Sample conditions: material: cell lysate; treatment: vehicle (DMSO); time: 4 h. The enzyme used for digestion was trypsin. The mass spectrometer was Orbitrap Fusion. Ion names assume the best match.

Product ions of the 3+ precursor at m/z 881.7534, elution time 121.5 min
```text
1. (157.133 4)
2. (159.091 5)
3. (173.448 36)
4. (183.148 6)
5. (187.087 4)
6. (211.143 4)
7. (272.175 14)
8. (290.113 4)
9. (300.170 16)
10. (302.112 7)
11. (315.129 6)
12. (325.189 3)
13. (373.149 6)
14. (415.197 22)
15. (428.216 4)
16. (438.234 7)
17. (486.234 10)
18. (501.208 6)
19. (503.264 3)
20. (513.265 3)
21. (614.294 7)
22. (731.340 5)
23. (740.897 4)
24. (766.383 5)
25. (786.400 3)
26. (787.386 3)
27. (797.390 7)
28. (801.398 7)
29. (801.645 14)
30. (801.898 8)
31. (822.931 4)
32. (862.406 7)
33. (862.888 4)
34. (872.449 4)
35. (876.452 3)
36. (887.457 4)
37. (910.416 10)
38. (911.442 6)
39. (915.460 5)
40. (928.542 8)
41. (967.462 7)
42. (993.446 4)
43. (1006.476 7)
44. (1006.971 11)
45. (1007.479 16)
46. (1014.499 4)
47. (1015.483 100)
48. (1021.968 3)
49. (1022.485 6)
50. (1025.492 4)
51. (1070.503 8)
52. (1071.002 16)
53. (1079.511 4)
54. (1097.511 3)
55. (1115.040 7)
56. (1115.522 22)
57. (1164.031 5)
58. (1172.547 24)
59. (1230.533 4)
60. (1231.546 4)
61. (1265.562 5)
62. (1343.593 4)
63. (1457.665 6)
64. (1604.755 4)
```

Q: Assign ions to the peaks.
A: {"y3 +YQK": 438.23, "y6 +RGD": 766.38, "y9 +SFD": 1115.52, "y10 +D": 1230.53, "y12 +NL": 1457.67, "y15^2 +NTF": 910.42, "y17^2 +PI": 1015.48, "y18^2 +Q": 1079.51, "y19^2 +A": 1115.04, "y20^2 +D": 1172.55, "b2 +IW": 300.17, "b3 +D": 415.20, "b4 +A": 486.23, "b5 +Q": 614.29, "y9-H2O": 1097.51, "y17-H2O^2": 1006.48, "y17-NH3^2": 1006.97, "y18-H2O^2": 1070.50, "y18-NH3^2": 1071.00, "y20-NH3^2": 1164.03, "b9-NH3": 1022.49, "a2": 272.18, "PI-CO internal": 183.15, "PI internal": 211.14, "WD internal": 302.11, "DAQ internal": 315.13, "PIN internal": 325.19, "WDA internal": 373.15, "WDAQ internal": 501.21, "imm(W)": 159.09, "y17-NH3^2 13C": 1007.48, "y10 13C": 1231.55}

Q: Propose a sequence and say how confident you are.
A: IWDAQPINTFNLDSFDRGDYQK
Estimated confidence: near certain, 99%